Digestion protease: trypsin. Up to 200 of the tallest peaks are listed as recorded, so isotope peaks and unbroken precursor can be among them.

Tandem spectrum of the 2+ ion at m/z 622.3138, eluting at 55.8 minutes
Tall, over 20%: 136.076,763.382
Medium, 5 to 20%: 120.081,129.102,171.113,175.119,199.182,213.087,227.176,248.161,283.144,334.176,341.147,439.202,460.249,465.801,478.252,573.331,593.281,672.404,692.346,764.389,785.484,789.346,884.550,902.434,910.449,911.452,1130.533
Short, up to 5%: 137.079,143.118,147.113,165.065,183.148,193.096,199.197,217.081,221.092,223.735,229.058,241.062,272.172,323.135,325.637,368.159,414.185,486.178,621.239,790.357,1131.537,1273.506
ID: IGYFAVDTETK
How sure: high, 99%
Modified residues: none | Chemical formula: C57H86N12O19 | Monoisotopic mass: 1242.6132 Da | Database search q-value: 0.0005 | Protein: glutamine--tRNA ligase (PTSG_02371, F2U204) | Species: Salpingoeca rosetta | Measured neutral mass: 1242.613 Da
Fragment assignments: y1 (147.11), y2 (248.16), y4 (478.25), y5 (593.28), y6 (692.35), y7 (763.38), y8 (910.45), y10 (1130.53), b2 (171.11), b3 (334.18), y1-H2O (129.10), a2 (143.12), int. GY-CO (193.10), int. DT (217.08), int. GY (221.09), int. GYF (368.16), imm(F) (120.08), imm(Y) (136.08), imm(Y) M+1 (137.08), y7 M+1 (764.39), y8 M+1 (911.45), y10 M+1 (1131.54)
Probably mixed in: ETQVLVLSPTR, charge 2, m/z 621.86; its peaks: y1 (175.12), y4 (460.25), y6 (672.40), y7 (785.48), y8 (884.55)